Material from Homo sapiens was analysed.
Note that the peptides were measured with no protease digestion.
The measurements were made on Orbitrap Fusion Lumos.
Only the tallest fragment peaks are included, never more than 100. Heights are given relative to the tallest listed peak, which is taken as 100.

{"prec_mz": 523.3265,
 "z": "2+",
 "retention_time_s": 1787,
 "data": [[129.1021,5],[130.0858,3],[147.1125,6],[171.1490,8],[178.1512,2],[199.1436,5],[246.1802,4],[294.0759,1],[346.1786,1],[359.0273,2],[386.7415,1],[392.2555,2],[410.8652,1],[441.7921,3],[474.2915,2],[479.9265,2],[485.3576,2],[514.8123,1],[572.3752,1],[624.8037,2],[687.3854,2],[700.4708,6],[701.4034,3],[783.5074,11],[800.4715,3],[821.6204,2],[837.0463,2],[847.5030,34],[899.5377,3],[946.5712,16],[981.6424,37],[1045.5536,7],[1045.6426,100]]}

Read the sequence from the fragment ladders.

The precursor ion at m/z 523.3265 carries charge 2+, so its neutral mass is 1044.638 Da.

y-ion ladder, read starting at the C-terminus, from H2O plus a proton (19.018):
y1 147.1125: +128.0947 = K
y2 246.1802: +99.0677 = V
y 572.3752: +326.1950 = an unresolved gap
y 700.4708: +128.0956 = K
y 847.5030: +147.0322 = M(+15.99)
y 946.5712: +99.0682 = V
MH+ exceeds the last y ion by 99.07, corresponding to V

b fragments, read from the N-terminus, starting with one proton (1.007):
b2 199.1436: +198.1363 = maybe V + V
b3 346.1786: +147.0350 = M(+15.99)
b 687.3854: +341.2068 = an unresolved gap
b 800.4715: +113.0861 = L/I
b 899.5377: +99.0662 = V
What is left from the last b ion to MH+ less water: 128.10 = K

Between the cleavages of b 687.3854 and y 572.3752, by the precursor mass: 213.11 = a gap that fits G + R, or N + V (order open)

These steps get as far as VVM[Oxidation]K[213.11]LVK, leaving the gaps open. I and L are not distinguished.

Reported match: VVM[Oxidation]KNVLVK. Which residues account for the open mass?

NV weighs 213.111, for the gap of 213.11.
Total: 1044.637 Da calculated, 1044.638 Da from the precursor.

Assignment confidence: very strong, 99%
Interpreted peaks: y1-18 (129.1021) | y1-17 (130.0858) | y1 (147.1125) | a2 (171.1490) | b2 (199.1436) | y2 (246.1802) | b3 (346.1786) | prec-17(2+) (514.8123) | y5 (572.3752) | b6 (687.3854) | y6 (700.4708) | y7-64 (783.5074) | b7 (800.4715) | y7 (847.5030) | b8 (899.5377) | y8 (946.5712) | prec (1045.6426)